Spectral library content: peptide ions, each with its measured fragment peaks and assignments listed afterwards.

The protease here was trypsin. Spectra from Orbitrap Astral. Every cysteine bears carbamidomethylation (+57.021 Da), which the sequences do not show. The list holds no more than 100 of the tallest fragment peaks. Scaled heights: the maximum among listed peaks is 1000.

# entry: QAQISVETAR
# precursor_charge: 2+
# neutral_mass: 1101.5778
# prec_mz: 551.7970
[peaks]
155.081 ... 124
172.108 ... 137 a2
175.119 ... 138 y1
182.092 ... 201 b2-H2O
183.076 ... 107 b2-NH3
200.103 ... 156 b2
221.084 ... 129
310.150 ... 131 b3-H2O
311.135 ... 621 b3-NH3
328.161 ... 165 b3
347.203 ... 118 y3
379.197 ... 96
396.223 ... 85
476.246 ... 204 y4
542.790 ... 447 precursor-H2O 2+
575.313 ... 243 y5
662.346 ... 1000 y6
775.430 ... 342 y7
886.460 ... 116 y8-NH3
903.489 ... 395 y8
How sure: very strong, 99%

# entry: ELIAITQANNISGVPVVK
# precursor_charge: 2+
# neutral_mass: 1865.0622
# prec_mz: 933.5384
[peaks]
185.128 ... 113 int IA
197.128 ... 107 int VP
215.139 ... 166 a2
243.133 ... 363 b2
246.181 ... 156 y2
286.176 ... 120 int AIT
296.196 ... 119 int VPV
338.207 ... 139 b3-H2O
356.217 ... 323 b3
409.244 ... 164 b4-H2O
427.254 ... 395 b4
442.302 ... 1000 y4
598.390 ... 125 y6
685.423 ... 198 y7
777.194 ... 115
786.391 ... 109
788.397 ... 118
1026.591 ... 151 y10
1097.632 ... 137 y11
1225.688 ... 111 y12
1326.733 ... 297 y13
1439.823 ... 101 y14
1510.859 ... 124 y15
How sure: very strong, 99%